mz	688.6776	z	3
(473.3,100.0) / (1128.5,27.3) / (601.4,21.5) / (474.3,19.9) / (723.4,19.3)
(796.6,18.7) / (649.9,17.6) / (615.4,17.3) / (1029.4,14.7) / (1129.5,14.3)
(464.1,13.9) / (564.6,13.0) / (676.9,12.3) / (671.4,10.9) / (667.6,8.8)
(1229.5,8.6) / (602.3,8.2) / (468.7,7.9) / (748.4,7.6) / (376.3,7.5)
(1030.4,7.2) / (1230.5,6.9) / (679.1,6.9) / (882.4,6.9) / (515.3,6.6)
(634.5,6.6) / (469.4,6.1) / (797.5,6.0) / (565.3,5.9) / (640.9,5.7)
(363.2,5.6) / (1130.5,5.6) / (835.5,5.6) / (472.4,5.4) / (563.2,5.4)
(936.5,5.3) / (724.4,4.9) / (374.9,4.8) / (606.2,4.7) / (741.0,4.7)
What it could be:
  (+229.16)-M(+15.99)GFDDAFVTSM(+15.99)QPK(+229.16) - 99%
Share of listed intensity explained: 77% | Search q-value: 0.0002 | Protein: Glucose-6-phosphate isomerase (pgi, Q31LL0) | Organism: Synechococcus elongatus | Neutral mass: 2063.011 Da
Identified fragments: y4++ (374.9), y1+ (376.3), y6++ (468.7), y2+ (473.3), y2+ M+1 (474.3), b7++ (515.3), b3-H2O+ (563.2), b8++ (564.6), y3+ (601.4), y3+ M+1 (602.3), b9++ (615.4), b10-H2O++ (649.9), b11-H2O++ (723.4), y4+ (748.4), b12++ (796.6), y5+ (835.5), b6+ (882.4), y6+ (936.5), b7+ (1029.4), b7+ M+1 (1030.4), b8+ (1128.5), b8+ M+1 (1129.5), b9+ (1229.5), b9+ M+1 (1230.5)

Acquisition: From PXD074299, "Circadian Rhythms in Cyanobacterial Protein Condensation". The sample originates from Synechococcus elongatus PCC 7942 = FACHB-805. Conditions of this sample: strain: PCC 7942; time: dawn; extract: soluble supernatant fraction. The sample was digested using trypsin. Spectra were acquired by CID fragmentation; the instrument was Orbitrap Fusion Lumos. MS2 resolution: low (0.5 m/z tolerance).